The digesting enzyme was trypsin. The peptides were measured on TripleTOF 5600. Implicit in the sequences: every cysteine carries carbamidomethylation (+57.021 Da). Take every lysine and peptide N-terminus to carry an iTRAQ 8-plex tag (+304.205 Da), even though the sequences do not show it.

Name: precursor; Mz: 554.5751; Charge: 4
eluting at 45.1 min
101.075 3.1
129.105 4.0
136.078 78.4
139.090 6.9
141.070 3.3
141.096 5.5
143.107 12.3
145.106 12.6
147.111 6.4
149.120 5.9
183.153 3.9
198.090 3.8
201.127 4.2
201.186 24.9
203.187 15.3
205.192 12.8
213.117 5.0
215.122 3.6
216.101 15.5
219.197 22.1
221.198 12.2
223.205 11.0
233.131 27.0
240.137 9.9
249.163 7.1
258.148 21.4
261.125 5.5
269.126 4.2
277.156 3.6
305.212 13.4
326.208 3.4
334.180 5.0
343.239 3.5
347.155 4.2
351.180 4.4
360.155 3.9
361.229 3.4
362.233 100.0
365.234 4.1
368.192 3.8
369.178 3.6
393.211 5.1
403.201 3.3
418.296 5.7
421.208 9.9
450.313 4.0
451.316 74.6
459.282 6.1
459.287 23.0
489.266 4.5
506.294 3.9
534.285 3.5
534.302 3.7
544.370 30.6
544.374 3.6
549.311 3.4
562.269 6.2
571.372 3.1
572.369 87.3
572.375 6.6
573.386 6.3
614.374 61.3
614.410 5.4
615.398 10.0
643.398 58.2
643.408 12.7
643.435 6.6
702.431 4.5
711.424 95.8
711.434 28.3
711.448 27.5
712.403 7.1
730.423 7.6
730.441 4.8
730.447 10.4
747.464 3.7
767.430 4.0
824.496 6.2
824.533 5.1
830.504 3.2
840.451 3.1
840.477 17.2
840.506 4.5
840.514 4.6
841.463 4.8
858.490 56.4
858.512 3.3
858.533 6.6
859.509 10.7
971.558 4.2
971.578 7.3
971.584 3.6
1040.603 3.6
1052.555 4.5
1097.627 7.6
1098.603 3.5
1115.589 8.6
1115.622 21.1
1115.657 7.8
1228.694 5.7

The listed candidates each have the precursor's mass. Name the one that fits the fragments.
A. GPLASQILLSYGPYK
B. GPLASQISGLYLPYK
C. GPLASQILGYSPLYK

GPLASQISGLYLPYK, candidate B. b and y ions matched to peaks: 10 for A, 12 for B and 10 for C.

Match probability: 0.99
What each peak is:
ion	m/z
y_1	451.316
y_2	614.374
y_3	711.434
y_4	824.533
b_1	362.233
b_2	459.287
b_3	572.369
b_4	643.408
b_5	730.441
b_6	858.490
b_7	971.584
b_9	1115.622
b_6-H2O	840.477
b_6-NH3	841.463
b_8-H2O	1040.603
b_9-H2O	1097.627
b_9-NH3	1098.603
a_3	544.374
a_6	830.504
internal PY	261.125
internal LY	277.156
internal SGLY	421.208
Y immonium	136.078
intact tag	305.212